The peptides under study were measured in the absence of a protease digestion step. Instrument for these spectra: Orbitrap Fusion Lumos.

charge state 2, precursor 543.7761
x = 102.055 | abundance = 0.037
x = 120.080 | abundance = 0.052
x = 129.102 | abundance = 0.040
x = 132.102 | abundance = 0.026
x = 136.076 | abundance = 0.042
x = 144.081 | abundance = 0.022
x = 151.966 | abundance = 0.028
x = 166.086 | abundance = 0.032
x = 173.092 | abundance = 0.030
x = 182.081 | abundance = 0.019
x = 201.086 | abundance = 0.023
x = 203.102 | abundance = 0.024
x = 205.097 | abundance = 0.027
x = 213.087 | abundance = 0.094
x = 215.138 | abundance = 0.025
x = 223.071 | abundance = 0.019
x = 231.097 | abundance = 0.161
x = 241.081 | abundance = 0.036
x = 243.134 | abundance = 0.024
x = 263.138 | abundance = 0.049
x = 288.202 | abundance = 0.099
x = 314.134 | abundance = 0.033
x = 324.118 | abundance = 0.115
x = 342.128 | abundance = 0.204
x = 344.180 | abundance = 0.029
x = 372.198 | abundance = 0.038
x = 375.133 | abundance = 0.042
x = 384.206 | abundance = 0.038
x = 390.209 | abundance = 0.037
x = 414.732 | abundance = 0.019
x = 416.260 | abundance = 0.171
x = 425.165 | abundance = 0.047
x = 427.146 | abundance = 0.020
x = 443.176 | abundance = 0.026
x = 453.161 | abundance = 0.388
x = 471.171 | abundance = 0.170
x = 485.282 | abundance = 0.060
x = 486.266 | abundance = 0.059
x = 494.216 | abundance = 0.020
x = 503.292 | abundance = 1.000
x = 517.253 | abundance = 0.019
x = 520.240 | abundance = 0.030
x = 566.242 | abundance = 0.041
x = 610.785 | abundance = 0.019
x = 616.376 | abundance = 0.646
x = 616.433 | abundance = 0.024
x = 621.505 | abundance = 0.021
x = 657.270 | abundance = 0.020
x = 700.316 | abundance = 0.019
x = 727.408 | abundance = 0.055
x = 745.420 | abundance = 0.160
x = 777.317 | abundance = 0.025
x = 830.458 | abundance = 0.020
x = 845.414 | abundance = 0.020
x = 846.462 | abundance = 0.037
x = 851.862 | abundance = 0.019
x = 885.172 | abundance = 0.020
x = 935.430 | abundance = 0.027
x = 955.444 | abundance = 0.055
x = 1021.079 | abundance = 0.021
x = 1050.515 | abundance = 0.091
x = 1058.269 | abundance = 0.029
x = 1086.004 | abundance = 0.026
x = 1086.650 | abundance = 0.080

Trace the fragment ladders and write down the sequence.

The neutral mass is 1085.538 Da for the 2+ precursor at m/z 543.7761.

We read the y series from the C-terminus, starting from water plus a proton (19.018):
y1 132.102: +113.084 = L/I
y2 288.202: +156.100 = R
y3 416.260: +128.058 = Q
y4 503.292: +87.032 = S
y5 616.376: +113.084 = L/I
y6 745.420: +129.044 = E
y7 846.462: +101.042 = T
Interval from the last y ion to the full peptide (MH+): 240.08 = maybe C + H; order not shown

For the b series, read from the N-terminus and start from a proton (1.007):
b2 241.081: +240.074 = maybe C + H; order not shown
b3 342.128: +101.047 = T
b4 471.171: +129.043 = E
b ion 955.444: +484.273 = a gap of unknown composition
From the last b ion to the whole peptide (MH+, less water): 113.09 = L/I

Combined: [gap 240.074]TELSQRL. These steps give only the mass of each gap. Any L could be I.

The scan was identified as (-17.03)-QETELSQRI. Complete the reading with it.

240.074 = (-17.03)-QE (calculated 240.075)
Whole peptide: calculated 1085.535 Da, measured 1085.538.

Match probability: 99%
Interpreted peaks: 132.102 -> y(1) +I; 288.202 -> y(2) +R; 416.260 -> y(3) +Q; 503.292 -> y(4) +S; 616.376 -> y(5) +L; 745.420 -> y(6) +E; 846.462 -> y(7) +T; 241.081 -> b(2) +(-17.03)-QE; 342.128 -> b(3) +T; 471.171 -> b(4) +E; 955.444 -> b(8); 485.282 -> y(4)-H2O; 486.266 -> y(4)-NH3; 727.408 -> y(6)-H2O; 414.732 -> y(7)-H2O++; 223.071 -> b(2)-H2O; 324.118 -> b(3)-H2O; 453.161 -> b(4)-H2O; 566.242 -> b(5)-H2O; 213.087 -> a(2); 314.134 -> a(3); 443.176 -> a(4); 203.102 -> internal ET-CO; 215.138 -> internal EL-CO; 231.097 -> internal ET; 243.134 -> internal EL; 344.180 -> internal TEL; 372.198 -> internal SQR; 102.055 -> Imm-E